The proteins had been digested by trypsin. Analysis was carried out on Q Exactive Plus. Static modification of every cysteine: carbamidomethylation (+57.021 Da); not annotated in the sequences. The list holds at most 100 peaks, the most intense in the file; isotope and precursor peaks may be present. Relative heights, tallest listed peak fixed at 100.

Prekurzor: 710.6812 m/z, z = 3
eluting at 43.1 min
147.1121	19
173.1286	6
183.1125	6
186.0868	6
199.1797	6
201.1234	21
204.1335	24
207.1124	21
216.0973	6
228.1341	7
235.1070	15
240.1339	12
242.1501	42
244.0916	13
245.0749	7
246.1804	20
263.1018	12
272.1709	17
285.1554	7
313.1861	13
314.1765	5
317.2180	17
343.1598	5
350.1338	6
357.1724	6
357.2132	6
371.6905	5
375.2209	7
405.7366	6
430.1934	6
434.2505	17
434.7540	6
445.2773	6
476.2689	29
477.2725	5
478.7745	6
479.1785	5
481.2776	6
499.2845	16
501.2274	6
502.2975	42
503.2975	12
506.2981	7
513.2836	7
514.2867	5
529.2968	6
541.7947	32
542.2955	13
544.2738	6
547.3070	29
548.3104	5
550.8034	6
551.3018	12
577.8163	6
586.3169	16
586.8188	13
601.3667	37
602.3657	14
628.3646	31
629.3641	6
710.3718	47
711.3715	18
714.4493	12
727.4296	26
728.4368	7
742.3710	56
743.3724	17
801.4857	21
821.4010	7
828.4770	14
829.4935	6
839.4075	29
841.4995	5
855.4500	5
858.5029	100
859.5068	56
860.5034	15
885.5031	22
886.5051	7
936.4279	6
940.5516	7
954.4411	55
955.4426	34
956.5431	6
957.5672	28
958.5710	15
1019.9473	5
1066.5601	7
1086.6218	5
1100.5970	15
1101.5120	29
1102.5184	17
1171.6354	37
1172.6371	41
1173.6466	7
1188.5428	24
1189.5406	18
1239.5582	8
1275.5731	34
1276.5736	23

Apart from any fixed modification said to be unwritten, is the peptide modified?
Negative.

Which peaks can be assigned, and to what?
y1 +K (147.1121); y2 +V (246.1804); y3 +E (375.2209); y4 +T (476.2689); y5 +A (547.3070); y7 +EY (839.4075); y8 +D (954.4411); y9 +F (1101.5120); y10 +S (1188.5428); y11 +S (1275.5731); b2 +LQ (242.1501); b3 +A (313.1861); b5 +SV (499.2845); b7 +QD (742.3710); b8 +L (855.4500); y3-H2O (357.2132); y5-H2O (529.2968); y7-H2O (821.4010); y8-H2O (936.4279); b5-H2O (481.2776); internal-VQD (343.1598); internal-SFD (350.1338); internal-SVQD (430.1934); internal-SFDE (479.1785); y4+i (477.2725); y5+i (548.3104); b7+i (743.3724); y8+i (955.4426); y9+i (1102.5184); y10+i (1189.5406); y11+i (1276.5736)

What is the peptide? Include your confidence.
LQASVQDLSSFDEYATEVK
Chance of being right: 0.99

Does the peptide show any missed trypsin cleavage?
The peptide contains none.

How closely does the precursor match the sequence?
The mass error is +2.5 ppm, as the calculated m/z is 710.6794.